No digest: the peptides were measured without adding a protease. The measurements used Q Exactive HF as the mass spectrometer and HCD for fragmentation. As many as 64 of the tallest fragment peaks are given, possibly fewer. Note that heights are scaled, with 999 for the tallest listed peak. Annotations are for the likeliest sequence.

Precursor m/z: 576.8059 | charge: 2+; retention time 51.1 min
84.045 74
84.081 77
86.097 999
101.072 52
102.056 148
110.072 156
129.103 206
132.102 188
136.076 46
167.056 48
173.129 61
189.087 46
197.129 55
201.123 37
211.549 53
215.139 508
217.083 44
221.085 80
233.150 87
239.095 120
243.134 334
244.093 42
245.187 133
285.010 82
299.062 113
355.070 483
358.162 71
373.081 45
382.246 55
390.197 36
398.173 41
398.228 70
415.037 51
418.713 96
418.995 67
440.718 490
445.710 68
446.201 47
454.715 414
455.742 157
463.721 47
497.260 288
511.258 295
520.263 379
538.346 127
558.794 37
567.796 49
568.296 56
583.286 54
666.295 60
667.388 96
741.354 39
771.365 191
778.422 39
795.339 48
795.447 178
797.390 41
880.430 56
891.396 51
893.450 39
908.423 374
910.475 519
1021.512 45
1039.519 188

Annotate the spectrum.
132.102 y1
245.187 y2
382.246 y3
538.346 y4
667.388 y5
795.447 y6
398.228 y6^2+
910.475 y7
455.742 y7^2+
1039.519 y8
520.263 y8^2+
243.134 b2
358.162 b3
771.365 b6
908.423 b7
454.715 b7^2+
1021.512 b8
511.258 b8^2+
778.422 y6-17
893.450 y7-17
891.396 b7-17
445.710 b7-18^2+
446.201 b7-17^2+
215.139 a2
880.430 a7
567.796 precursor-18^2+
568.296 precursor-17^2+
244.093 internal DQ
84.045 immonium E-18
86.097 immonium L/I
101.072 immonium Q
102.056 immonium E
110.072 immonium H

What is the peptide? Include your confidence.
LEDQERHLL [99%]